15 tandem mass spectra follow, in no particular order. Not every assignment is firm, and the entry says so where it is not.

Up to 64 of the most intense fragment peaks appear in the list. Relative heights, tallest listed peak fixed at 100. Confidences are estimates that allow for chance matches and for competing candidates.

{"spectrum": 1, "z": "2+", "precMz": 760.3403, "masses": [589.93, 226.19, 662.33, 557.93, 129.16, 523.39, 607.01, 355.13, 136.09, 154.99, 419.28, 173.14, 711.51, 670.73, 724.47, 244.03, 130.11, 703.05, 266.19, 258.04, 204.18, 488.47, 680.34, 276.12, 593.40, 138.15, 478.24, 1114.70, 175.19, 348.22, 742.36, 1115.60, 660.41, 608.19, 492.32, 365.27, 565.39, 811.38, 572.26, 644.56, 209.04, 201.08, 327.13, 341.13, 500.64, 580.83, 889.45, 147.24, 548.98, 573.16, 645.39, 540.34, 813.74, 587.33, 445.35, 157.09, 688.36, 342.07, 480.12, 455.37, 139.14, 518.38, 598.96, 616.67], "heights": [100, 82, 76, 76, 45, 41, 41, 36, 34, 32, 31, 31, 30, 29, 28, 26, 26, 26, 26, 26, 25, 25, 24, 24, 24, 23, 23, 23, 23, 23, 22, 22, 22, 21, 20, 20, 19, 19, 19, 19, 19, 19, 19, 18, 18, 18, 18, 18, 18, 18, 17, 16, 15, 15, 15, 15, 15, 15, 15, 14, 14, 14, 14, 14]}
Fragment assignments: {"175.19": "y1 +R", "419.28": "y3 +PM[+15.9949]", "173.14": "b2 +AT", "244.03": "b3 +A", "341.13": "b4 +P", "157.09": "y1-H2O", "587.33": "y5-H3PO4", "724.47": "y6-H3PO4", "589.93": "y10-H3PO4++", "154.99": "b2-H2O", "226.19": "b3-H2O", "680.34": "b7-H2O", "711.51": "parent-H3PO4++"}
Peptide call: ATAPQTQHVS[+79.9663]PM[+15.9949]R, fair; ATAPQT[+79.9663]QHVSPM[+15.9949]R, speculative

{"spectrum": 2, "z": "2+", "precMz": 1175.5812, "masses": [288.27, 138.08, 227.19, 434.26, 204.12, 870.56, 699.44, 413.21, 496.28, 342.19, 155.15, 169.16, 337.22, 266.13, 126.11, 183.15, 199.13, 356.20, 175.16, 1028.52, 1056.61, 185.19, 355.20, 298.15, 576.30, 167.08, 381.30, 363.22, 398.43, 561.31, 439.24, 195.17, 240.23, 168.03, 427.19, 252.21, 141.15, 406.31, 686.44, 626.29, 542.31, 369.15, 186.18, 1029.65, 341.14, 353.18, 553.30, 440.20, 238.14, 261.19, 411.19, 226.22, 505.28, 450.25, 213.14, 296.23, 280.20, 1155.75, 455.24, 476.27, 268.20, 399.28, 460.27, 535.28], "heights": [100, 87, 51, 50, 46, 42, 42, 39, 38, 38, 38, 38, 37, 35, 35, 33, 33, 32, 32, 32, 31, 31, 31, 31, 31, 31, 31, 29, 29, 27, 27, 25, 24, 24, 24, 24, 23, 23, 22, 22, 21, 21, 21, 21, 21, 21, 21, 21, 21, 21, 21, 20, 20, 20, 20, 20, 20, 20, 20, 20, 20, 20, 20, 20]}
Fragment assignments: no ion series assigned
Peptide call: no peptide assigned

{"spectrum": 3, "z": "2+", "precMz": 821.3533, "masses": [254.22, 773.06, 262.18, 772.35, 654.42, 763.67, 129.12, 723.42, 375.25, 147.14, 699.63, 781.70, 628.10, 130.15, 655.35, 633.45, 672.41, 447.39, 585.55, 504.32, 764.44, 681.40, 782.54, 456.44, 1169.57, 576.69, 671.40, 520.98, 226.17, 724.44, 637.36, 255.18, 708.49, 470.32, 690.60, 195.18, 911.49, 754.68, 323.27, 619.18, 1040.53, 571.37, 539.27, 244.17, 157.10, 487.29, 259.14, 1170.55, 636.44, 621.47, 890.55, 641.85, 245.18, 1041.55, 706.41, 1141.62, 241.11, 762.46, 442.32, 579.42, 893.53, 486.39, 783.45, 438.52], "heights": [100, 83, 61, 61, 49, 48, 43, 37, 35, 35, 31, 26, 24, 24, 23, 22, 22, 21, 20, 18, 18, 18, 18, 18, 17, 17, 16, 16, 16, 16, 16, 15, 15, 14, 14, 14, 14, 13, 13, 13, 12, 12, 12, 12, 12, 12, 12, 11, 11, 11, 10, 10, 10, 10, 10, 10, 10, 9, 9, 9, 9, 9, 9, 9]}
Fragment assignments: {"147.14": "y1 +K", "262.18": "y2 +D", "375.25": "y3 +L", "504.32": "y4 +E", "633.45": "y5 +E", "762.46": "y6 +E", "890.55": "y7 +K", "254.22": "b2 +RP", "470.32": "b4 +SE", "637.36": "b5 +S[+79.9663]", "244.17": "y2-H2O", "487.29": "y4-NH3", "323.27": "b3-H2O", "539.27": "b5-H3PO4", "619.18": "b5-H2O", "654.42": "b6-H3PO4", "911.49": "b8-H3PO4", "456.44": "b8-H3PO4++", "1040.53": "b9-H3PO4", "520.98": "b9-H3PO4++", "1169.57": "b10-H3PO4", "641.85": "b11-H3PO4++", "699.63": "b12-H3PO4++", "129.12": "a1", "226.17": "a2", "442.32": "a4", "772.35": "parent-H3PO4++", "655.35": "b6-H3PO4 M+1", "1041.55": "b9-H3PO4 M+1", "1170.55": "b10-H3PO4 M+1"}
Peptide call: RPSES[+79.9663]DKEEELDK, good; RPS[+79.9663]ESDKEEELDK, speculative
Calculated mass: 1640.6931 Da; Backbone bonds with an ion: 10 of 12

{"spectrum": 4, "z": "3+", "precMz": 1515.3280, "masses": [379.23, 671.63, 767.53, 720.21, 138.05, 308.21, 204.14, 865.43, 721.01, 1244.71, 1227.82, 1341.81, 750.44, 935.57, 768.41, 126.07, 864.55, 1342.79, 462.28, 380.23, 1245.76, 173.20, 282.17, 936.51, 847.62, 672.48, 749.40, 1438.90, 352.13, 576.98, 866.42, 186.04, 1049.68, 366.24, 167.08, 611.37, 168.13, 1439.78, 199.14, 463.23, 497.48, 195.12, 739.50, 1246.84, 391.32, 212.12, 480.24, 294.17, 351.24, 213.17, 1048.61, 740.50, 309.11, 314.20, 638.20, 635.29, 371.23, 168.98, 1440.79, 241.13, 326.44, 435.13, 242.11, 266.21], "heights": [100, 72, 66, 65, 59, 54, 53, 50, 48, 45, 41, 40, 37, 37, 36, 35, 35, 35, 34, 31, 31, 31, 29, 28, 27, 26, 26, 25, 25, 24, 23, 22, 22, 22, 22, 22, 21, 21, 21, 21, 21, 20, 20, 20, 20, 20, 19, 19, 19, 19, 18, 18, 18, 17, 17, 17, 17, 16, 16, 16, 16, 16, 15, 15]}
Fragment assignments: no ion series assigned
Peptide call: unidentified

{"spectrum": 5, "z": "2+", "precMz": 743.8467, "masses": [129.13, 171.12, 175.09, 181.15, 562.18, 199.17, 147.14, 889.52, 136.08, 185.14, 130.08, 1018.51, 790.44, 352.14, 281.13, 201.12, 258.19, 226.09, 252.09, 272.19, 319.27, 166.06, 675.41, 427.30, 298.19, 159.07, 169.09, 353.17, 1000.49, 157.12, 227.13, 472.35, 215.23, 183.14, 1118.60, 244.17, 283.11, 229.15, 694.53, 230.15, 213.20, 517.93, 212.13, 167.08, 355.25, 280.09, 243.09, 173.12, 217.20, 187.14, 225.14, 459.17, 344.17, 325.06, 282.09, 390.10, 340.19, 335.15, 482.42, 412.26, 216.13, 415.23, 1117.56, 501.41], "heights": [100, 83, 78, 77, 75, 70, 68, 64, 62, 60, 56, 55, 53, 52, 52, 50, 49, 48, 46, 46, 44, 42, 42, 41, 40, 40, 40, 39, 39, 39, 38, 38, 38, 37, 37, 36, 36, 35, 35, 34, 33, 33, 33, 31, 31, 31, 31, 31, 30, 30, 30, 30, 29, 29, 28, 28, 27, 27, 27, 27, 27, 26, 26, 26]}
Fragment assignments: {"147.14": "y1 +K", "319.27": "y3 +TA", "562.18": "y4 +Y[+79.9663]", "675.41": "y5 +L", "790.44": "y6 +D", "889.52": "y7 +V", "1018.51": "y8 +E", "1117.56": "y9 +V", "129.13": "y1-H2O"}
Peptide call: GNPTVEVDLY[+79.9663]TAK, firm
Calculated mass: 1485.6752 Da; Backbone bonds with an ion: 8 of 12

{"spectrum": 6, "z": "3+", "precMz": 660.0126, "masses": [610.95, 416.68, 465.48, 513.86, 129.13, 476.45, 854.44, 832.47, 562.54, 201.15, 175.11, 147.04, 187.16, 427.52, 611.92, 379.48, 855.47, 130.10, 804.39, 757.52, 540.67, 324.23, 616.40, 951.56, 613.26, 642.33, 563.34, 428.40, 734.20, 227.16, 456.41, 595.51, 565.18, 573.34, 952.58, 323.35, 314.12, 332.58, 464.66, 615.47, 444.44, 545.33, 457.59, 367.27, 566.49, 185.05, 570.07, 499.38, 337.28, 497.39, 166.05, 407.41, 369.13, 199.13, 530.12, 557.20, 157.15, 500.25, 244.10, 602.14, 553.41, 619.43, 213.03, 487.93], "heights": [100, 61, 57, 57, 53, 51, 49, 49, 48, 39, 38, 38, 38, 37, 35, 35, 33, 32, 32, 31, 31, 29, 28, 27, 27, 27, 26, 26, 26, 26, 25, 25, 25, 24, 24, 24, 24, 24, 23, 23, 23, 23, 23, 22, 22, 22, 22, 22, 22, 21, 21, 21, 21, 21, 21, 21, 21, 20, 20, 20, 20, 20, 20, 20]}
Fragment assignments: no ion series assigned
Peptide call: no reliable match

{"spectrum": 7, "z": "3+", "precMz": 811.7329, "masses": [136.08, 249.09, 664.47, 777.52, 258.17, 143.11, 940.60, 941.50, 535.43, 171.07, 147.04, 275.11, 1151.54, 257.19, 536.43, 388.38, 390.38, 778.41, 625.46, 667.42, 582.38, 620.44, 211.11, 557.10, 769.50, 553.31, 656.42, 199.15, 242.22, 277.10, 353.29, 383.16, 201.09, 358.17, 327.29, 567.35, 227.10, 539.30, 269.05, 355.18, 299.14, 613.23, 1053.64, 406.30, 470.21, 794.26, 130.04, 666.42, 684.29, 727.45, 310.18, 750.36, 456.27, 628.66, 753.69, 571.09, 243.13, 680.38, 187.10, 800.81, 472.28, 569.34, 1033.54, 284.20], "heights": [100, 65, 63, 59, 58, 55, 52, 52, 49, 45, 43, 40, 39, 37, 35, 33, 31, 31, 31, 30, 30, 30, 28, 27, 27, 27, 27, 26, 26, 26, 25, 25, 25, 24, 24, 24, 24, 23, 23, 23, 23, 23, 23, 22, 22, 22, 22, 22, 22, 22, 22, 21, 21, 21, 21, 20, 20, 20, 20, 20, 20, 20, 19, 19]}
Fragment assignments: {"147.04": "y1 +K", "275.11": "y2 +Q", "388.38": "y3 +L", "535.43": "y4 +F", "664.47": "y5 +E", "777.52": "y6 +L", "940.60": "y7 +Y", "1053.64": "y8 +L", "171.07": "b2 +AV", "327.29": "b4 +VG", "456.27": "b5 +E", "656.42": "b7 +EA", "769.50": "b8 +L", "257.19": "y2-H2O", "567.35": "b6-H2O", "625.46": "b12-H2O++", "143.11": "a2", "242.22": "a3", "136.08": "Imm-Y", "778.41": "y6 M+1"}
Peptide call: AVVGEEALTS[+79.9663]DDLLYLEFLQK, tentative; AVVGEEALT[+79.9663]SDDLLYLEFLQK, tentative

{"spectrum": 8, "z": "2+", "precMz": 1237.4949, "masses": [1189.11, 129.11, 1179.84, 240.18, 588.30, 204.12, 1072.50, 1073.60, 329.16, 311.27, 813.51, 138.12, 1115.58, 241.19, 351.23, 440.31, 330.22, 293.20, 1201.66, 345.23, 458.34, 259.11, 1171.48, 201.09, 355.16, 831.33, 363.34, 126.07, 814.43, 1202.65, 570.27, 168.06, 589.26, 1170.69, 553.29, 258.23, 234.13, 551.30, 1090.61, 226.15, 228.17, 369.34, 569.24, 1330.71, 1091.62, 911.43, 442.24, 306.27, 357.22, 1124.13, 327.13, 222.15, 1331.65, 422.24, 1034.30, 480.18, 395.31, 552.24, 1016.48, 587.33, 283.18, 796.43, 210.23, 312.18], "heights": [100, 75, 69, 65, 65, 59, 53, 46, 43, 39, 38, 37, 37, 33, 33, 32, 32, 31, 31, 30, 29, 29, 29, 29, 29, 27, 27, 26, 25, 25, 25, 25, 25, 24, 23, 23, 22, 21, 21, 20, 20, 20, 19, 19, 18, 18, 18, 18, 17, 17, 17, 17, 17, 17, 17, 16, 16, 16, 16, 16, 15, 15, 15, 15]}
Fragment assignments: {"234.13": "y2 +SK", "363.34": "y3 +E", "588.30": "y5 +PQ", "911.43": "y7 +RS[+79.9663]", "1170.69": "y10 +GSD", "258.23": "b2 +EK", "329.16": "b3 +A", "458.34": "b4 +E", "587.33": "b5 +E", "129.11": "y1-H2O", "813.51": "y7-H3PO4", "1072.50": "y10-H3PO4", "1201.66": "y11-H3PO4", "1330.71": "y12-H3PO4", "1124.13": "y21-H3PO4++", "240.18": "b2-H2O", "311.27": "b3-H2O", "440.31": "b4-H2O", "569.24": "b5-H2O", "1115.58": "b21-H3PO4++", "570.27": "b5-NH3 or y5-H2O", "589.26": "y5 M+1", "814.43": "y7-H3PO4 M+1", "1202.65": "y11-H3PO4 M+1", "1331.65": "y12-H3PO4 M+1"}
Peptide call: EKAEEEGGSEEEGSDRS[+79.9663]PQESK, good; EKAEEEGGSEEEGS[+79.9663]DRSPQESK, speculative
Calculated mass: 2472.9766 Da; Backbone bonds with an ion: 9 of 21

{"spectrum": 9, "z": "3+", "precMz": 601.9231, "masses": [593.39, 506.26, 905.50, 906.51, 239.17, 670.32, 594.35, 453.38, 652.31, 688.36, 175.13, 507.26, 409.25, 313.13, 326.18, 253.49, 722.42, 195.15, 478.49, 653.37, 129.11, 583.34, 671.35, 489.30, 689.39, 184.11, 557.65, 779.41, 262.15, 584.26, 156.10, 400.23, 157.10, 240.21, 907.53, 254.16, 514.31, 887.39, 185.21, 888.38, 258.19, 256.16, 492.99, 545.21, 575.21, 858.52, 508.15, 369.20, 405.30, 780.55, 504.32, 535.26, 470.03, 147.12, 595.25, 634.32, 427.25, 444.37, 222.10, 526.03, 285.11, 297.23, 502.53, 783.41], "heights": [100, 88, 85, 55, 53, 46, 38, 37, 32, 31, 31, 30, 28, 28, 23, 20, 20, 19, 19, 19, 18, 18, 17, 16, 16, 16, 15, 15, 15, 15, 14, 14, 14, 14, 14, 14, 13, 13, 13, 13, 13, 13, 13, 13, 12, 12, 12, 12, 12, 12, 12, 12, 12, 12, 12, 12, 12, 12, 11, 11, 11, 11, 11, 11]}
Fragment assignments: {"175.13": "y1 +R", "262.15": "y2 +S", "409.25": "y3 +F", "506.26": "y4 +P", "593.39": "y5 +S", "297.23": "y5++", "722.42": "y6 +E", "779.41": "y7 +G", "502.53": "y9++ +GS[+79.9663]", "239.17": "b2 +TH", "326.18": "b3 +S", "427.25": "b4 +T", "514.31": "b5 +S", "688.36": "b7 +SS", "858.52": "b9 +IG", "489.30": "y4-NH3", "905.50": "y9-H3PO4", "453.38": "y9-H3PO4++", "583.34": "b6-H2O", "670.32": "b7-H2O", "492.99": "b11-H3PO4++", "783.41": "y15++ or b8-H2O", "507.26": "y4 M+1", "594.35": "y5 M+1", "671.35": "b7-H2O M+1", "906.51": "y9-H3PO4 M+1"}
Peptide call: THSTSSSIGS[+79.9663]GESPFSR, firm
Calculated mass: 1802.7472 Da; Backbone bonds with an ion: 14 of 16

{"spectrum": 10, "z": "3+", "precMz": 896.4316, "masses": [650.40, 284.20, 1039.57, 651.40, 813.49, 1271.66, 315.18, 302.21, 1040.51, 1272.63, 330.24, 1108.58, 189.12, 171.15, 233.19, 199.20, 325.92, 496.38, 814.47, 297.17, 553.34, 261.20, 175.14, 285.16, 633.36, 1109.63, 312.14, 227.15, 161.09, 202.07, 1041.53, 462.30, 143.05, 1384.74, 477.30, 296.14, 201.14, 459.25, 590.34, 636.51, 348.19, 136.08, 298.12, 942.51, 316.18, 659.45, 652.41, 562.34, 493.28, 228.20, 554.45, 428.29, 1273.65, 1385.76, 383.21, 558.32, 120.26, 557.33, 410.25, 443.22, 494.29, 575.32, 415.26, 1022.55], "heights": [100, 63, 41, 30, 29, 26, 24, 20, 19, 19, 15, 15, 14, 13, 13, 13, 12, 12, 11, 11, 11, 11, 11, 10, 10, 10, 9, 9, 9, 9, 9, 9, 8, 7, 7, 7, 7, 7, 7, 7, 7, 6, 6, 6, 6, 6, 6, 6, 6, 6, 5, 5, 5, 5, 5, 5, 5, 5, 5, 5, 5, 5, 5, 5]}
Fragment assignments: no ion series assigned
Peptide call: no confident match

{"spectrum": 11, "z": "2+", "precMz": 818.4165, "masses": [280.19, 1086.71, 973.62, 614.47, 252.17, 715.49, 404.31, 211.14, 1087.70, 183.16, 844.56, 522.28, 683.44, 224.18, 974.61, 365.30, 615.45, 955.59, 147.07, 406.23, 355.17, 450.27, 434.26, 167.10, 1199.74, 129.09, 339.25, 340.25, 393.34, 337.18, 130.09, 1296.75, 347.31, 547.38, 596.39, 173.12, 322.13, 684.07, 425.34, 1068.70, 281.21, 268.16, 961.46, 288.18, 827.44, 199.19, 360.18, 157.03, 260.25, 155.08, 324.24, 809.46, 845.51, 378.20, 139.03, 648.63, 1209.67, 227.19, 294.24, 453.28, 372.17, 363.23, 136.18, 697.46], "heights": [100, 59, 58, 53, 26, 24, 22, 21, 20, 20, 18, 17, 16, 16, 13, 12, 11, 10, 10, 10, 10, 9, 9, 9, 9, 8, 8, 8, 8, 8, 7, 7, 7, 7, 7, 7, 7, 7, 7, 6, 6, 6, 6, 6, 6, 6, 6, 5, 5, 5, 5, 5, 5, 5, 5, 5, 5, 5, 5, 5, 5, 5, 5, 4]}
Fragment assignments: {"147.07": "y1 +K", "260.25": "y2 +I", "347.31": "y3 +S", "404.31": "y4 +G", "614.47": "y6 +PI", "715.49": "y7 +T", "844.56": "y8 +E", "973.62": "y9 +E", "1086.71": "y10 +I", "1199.74": "y11 +L", "1296.75": "y12 +P", "173.12": "b2 +AT", "129.09": "y1-H2O", "596.39": "y6-H2O", "697.46": "y7-H2O", "827.44": "y8-NH3", "955.59": "y9-H2O", "1068.70": "y10-H2O", "683.44": "y13-H3PO4++", "155.08": "b2-H2O", "322.13": "b3-H2O", "339.25": "b4-H3PO4", "522.28": "a5", "809.46": "parent-H2O++", "615.45": "y6 M+1", "845.51": "y8 M+1", "974.61": "y9 M+1", "1087.70": "y10 M+1"}
Peptide call: ATS[+79.9663]PLIEETPIGSIK, firm
Calculated mass: 1634.8168 Da; Backbone bonds with an ion: 12 of 14

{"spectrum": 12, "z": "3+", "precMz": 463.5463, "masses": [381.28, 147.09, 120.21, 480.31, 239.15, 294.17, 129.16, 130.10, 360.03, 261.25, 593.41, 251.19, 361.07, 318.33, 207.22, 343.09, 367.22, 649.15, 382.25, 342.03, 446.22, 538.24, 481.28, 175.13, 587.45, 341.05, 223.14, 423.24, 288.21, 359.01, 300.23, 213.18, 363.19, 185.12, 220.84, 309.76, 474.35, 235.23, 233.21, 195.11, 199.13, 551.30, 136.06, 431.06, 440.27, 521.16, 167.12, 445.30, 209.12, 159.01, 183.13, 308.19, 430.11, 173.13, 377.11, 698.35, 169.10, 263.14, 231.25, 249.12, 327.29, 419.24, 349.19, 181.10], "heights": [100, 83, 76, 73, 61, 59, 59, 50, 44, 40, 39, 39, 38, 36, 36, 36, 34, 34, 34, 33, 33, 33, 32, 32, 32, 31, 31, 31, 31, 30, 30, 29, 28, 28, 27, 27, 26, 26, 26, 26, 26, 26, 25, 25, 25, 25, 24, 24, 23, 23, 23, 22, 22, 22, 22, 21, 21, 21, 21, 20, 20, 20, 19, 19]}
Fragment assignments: {"147.09": "y1 +K", "294.17": "y2 +F", "381.28": "y3 +S", "480.31": "y4 +V", "593.41": "y5 +L", "239.15": "b2 +TH", "521.16": "b4 +S[+79.9663]D", "261.25": "b4++", "649.15": "b5 +Q", "129.16": "y1-H2O", "363.19": "y3-H2O", "308.19": "b3-H3PO4", "698.35": "b6-H3PO4", "431.06": "parent-H3PO4+++", "382.25": "y3 M+1", "481.28": "y4 M+1"}
Peptide call: THS[+79.9663]DQFLVSFK, good; T[+79.9663]HSDQFLVSFK, speculative
Calculated mass: 1387.6173 Da; Backbone bonds with an ion: 8 of 10

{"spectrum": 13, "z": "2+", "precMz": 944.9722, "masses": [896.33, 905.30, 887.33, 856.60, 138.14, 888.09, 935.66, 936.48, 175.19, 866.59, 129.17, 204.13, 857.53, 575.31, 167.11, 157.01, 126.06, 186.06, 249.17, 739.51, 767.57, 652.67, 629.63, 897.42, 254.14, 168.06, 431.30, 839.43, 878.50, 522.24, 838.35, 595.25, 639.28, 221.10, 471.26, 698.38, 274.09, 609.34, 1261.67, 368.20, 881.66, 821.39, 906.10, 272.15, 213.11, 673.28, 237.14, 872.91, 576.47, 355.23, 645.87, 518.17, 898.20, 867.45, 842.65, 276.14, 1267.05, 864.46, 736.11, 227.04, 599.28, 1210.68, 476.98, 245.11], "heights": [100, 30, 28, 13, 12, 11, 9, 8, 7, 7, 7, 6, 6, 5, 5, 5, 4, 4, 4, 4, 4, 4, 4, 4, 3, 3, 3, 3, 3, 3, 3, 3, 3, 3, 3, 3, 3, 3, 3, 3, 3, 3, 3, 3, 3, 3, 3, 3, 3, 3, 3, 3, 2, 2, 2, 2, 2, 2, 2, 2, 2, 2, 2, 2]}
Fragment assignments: no ion series assigned
Peptide call: no confident match

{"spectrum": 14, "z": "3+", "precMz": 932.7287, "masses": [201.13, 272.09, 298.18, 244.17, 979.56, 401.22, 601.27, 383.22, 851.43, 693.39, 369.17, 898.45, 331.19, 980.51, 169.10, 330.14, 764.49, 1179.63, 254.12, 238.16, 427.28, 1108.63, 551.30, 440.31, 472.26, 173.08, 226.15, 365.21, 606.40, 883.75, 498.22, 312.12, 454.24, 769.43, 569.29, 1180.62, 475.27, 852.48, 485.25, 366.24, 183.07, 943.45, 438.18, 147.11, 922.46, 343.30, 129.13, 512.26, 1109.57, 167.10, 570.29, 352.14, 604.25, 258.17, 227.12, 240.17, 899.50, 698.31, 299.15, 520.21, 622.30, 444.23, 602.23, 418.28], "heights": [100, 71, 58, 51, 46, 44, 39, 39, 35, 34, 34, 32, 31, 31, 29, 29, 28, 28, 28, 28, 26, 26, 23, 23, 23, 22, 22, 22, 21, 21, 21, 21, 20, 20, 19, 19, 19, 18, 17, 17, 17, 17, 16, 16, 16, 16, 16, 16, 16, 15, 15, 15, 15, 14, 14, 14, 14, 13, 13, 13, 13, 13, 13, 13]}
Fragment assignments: {"147.11": "y1 +K", "244.17": "y2 +P", "331.19": "y3 +S", "418.28": "y4 +S", "606.40": "y6 +ST", "693.39": "y7 +S", "764.49": "y8 +A", "851.43": "y9 +S", "922.46": "y10 +A", "979.56": "y11 +G", "1108.63": "y12 +E", "1179.63": "y13 +A", "201.13": "b2 +EA", "272.09": "b3 +A", "401.22": "b4 +E", "472.26": "b5 +A", "601.27": "b6 +E", "698.31": "b7 +P", "769.43": "b8 +A", "898.45": "b9 +E", "129.13": "y1-H2O", "183.07": "b2-H2O", "254.12": "b3-H2O", "454.24": "b5-H2O", "173.08": "a2", "444.23": "a5", "602.23": "b6 M+1", "852.48": "y9 M+1", "899.50": "b9 M+1", "980.51": "y11 M+1", "1109.57": "y12 M+1", "1180.62": "y13 M+1"}
Peptide call: EAAEAEPAEPSS[+79.9663]PAAEAEGASASSTSSPK, fair; EAAEAEPAEPS[+79.9663]SPAAEAEGASASSTSSPK, speculative

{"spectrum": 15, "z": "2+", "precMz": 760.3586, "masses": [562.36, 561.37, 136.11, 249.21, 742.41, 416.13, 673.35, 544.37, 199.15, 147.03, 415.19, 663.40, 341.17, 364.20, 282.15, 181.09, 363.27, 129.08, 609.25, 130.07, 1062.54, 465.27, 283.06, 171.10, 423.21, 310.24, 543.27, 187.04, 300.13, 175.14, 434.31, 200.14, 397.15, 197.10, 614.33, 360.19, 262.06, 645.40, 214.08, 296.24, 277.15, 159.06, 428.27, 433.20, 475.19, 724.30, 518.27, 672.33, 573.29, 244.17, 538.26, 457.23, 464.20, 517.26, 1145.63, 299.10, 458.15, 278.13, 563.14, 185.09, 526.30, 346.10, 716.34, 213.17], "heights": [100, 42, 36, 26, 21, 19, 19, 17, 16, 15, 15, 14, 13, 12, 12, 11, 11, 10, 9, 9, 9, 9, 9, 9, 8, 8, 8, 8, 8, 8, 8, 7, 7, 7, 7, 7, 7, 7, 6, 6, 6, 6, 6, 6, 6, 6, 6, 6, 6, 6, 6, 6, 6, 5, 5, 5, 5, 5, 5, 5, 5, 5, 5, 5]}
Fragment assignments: {"147.03": "y1 +K", "310.24": "y2 +Y", "423.21": "y3 +L", "538.26": "y4 +D", "609.25": "y5 +A", "1062.54": "y9", "277.15": "b2 +YI", "129.08": "y1-H2O", "1145.63": "y10-H3PO4", "573.29": "y10-H3PO4++", "360.19": "b3-H3PO4", "457.23": "b4-H3PO4", "249.21": "a2"}
Peptide call: YIT[+79.9663]PDQLADLYK, firm
Calculated mass: 1518.7007 Da; Backbone bonds with an ion: 7 of 11

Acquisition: Source species: Mus musculus. Instrument: Orbitrap Fusion Lumos. Expect fragment mass errors of up to 0.5 m/z.